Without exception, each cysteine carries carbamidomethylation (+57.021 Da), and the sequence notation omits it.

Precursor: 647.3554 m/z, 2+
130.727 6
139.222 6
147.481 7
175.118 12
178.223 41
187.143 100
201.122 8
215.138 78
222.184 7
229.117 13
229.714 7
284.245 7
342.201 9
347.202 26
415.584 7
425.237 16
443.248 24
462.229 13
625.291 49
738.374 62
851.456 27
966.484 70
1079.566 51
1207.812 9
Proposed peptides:
1. TLIDILYDTAR	0.99
PTMs: none | Molecular formula: C58H96N14O19 | Share of listed intensity explained: 85% | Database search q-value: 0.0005 | Taxon: Mycolicibacterium smegmatis | Neutral mass: 1292.696 Da | Order taken from the database: T1-L2, T9-A10
Fragment assignments: 175.118: y1, 187.143: a2, 201.122: internal ID-CO, 215.138: b2, 229.117: internal ID, 342.201: internal LID, 347.202: y3, 425.237: b4-H2O, 443.248: b4, 462.229: y4, 625.291: y5, 738.374: y6, 851.456: y7, 966.484: y8, 1079.566: y9

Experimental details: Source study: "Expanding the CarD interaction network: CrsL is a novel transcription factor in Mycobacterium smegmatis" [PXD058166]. The sample originates from Mycolicibacterium smegmatis. Conditions of this sample: material: cells; genotype: CarD-FLAG; treatment: anhydrotetracycline induction; dose: 1 ng/mL anhydrotetracycline; time: stationary phase (24 h); medium: Middlebrook 7H9 with 0.2% glycerol and 0.05% Tween 80; extract: anti-FLAG immunoprecipitation eluate. Protease: trypsin. Setup: Orbitrap Fusion Lumos, HCD.